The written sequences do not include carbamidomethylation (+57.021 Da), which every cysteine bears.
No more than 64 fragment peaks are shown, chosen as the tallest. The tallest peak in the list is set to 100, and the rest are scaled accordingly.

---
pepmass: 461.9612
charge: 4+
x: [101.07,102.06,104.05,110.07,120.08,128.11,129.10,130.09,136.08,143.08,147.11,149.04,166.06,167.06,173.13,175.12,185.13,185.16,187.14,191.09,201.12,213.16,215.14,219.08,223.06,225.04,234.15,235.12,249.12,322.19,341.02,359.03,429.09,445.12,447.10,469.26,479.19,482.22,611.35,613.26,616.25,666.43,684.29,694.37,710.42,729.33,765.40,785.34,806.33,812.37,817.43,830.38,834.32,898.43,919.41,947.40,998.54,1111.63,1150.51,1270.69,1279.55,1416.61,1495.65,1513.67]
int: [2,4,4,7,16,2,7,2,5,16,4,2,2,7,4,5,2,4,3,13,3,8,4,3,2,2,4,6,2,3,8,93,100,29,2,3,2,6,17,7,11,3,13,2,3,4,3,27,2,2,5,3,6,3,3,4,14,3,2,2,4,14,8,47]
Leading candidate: ISMPHEDHITAMCFR
Reliability: 99%
Elemental formula: C78H121N23O23S3 | Precursor error: -0.6 ppm | Share of listed intensity explained: 33% | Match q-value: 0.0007 | Species: Gallus gallus | Precursor neutral mass: 1843.816 Da
Peak assignments: y1+ (175.12) | y2+ (322.19) | y3+ (482.22) | y4+ (613.26) | y5+ (684.29) | y6+ (785.34) | y7+ (898.43) | y9+ (1150.51) | y10+ (1279.55) | y11+ (1416.61) | y12+ (1513.67) | b2+ (201.12) | b8+ (947.40) | y12-H2O+ (1495.65) | a2+ (173.13) | a8+ (919.41) | PHED internal (479.19) | PHEDH internal (616.25) | PHEDHI internal (729.33) | imm(E) (102.06) | imm(M) (104.05) | imm(H) (110.07) | imm(F) (120.08)

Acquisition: Organism of origin: Gallus gallus. Conditions of this sample: material: mitotic chromosome scaffold; silac mix: SMC2 on versus SMC2 off. The digesting enzyme was trypsin. Source instrument: LTQ Orbitrap Velos.